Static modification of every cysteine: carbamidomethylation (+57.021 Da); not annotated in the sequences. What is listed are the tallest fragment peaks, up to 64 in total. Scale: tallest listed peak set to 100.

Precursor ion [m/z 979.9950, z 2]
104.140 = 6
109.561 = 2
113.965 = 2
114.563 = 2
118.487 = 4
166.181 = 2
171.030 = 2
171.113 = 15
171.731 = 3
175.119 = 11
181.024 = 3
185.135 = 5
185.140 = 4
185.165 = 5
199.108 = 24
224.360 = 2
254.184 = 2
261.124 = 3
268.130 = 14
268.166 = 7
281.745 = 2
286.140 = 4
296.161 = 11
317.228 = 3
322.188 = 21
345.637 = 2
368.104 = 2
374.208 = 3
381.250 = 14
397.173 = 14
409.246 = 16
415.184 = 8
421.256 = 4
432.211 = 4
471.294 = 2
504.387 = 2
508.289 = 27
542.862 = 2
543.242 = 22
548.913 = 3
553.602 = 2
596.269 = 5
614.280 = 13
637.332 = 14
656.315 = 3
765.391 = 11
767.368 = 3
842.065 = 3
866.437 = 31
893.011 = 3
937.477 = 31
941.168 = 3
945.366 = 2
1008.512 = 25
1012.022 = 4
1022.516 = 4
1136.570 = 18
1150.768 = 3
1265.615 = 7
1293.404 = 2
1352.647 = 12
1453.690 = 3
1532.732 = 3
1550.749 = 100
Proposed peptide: [-17.0265]-QLALPTSEQAATQESVFR
Probability correct: 0.99
Mods: cyclisation to pyroglutamate on the N-terminus; Monoisotopic mass: 1957.9745 Da; Precursor error: +0.5 ppm; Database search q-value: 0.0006; From protein: Ribosome biogenesis protein NOP53 (Nop53, Q8BK35); Position in protein: 278-295; Organism: Mus musculus; Neutral mass: 1957.975 Da; Order not shown by the fragments: Q1-A3
Fragment assignments:
- 171.113: int(PT-CO)
- 175.119: y1
- 199.108: int(PT)
- 268.130: int(PTS-H2O)
- 268.166: a3
- 286.140: int(PTS)
- 296.161: b3
- 322.188: y2
- 381.250: a4
- 409.246: b4
- 415.184: int(PTSE)
- 421.256: y3
- 508.289: y4
- 543.242: int(PTSEQ)
- 614.280: int(PTSEQA)
- 637.332: y5
- 765.391: y6
- 767.368: y14-NH3(2+)
- 866.437: y7
- 937.477: y8
- 1008.512: y9
- 1022.516: b10
- 1136.570: y10
- 1265.615: y11
- 1352.647: y12
- 1453.690: y13
- 1532.732: y14-H2O
- 1550.749: y14

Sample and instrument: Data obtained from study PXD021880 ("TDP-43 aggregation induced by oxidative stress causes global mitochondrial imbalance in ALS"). The sample is from Mus musculus. Proteins were subjected to digestion with trypsin. Instrument of acquisition: Q Exactive HF. Note that fragments of known charge are reported as if singly charged.